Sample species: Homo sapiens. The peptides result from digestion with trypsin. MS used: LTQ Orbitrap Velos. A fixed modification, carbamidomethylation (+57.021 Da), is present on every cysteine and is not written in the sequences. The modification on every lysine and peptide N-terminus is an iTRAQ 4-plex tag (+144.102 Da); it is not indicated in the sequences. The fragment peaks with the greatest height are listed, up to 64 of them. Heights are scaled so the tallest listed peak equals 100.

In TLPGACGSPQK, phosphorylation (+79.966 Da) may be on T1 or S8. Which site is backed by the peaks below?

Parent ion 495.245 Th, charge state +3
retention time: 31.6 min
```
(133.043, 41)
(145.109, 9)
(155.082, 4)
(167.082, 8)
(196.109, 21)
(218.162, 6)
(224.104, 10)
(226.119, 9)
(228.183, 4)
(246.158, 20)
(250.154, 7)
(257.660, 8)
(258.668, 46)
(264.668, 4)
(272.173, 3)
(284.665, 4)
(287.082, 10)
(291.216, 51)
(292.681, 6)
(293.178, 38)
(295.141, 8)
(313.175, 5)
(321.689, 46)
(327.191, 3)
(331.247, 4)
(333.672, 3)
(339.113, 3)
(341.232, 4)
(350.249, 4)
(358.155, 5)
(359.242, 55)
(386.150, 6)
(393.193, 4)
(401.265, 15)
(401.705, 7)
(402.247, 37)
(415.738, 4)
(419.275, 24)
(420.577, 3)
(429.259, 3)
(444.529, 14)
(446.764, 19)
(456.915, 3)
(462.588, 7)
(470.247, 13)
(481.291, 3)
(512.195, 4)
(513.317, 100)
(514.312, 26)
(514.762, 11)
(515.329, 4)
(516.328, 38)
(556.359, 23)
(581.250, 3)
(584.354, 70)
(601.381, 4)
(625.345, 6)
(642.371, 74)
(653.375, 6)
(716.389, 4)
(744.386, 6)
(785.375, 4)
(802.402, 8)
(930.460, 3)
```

S8 is the site: TLPGACGS[Phospho]PQK. On the basis of b(2) at 359.242, b(4) at 513.317 and b(5) at 584.354, the site that fits is S8, not T1.

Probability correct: 0.99
Ions assigned: 291.216 [y(1) +K], 419.275 [y(2) +Q], 516.328 [y(3) +P], 258.668 [y(3)^2+], 246.158 [b(1) +T], 359.242 [b(2) +L], 513.317 [b(4) +PG], 584.354 [b(5) +A], 744.386 [b(6) +C], 401.265 [y(2)-H2O], 402.247 [y(2)-NH3], 250.154 [y(3)-NH3^2+], 293.178 [y(4)-H3PO4^2+], 642.371 [y(5)-H3PO4], 321.689 [y(5)-H3PO4^2+], 802.402 [y(6)-H3PO4], 401.705 [y(6)-H3PO4^2+], 930.460 [y(8)-H3PO4], 341.232 [b(2)-H2O], 218.162 [a(1)], 331.247 [a(2)], 556.359 [a(5)], 716.389 [a(6)], 462.588 [precursor-H3PO4^3+], 155.082 [int(PG)], 226.119 [int(PQ)], 386.150 [int(PGAC)], 133.043 [immonium C(cam)], 145.109 [cleaved tag]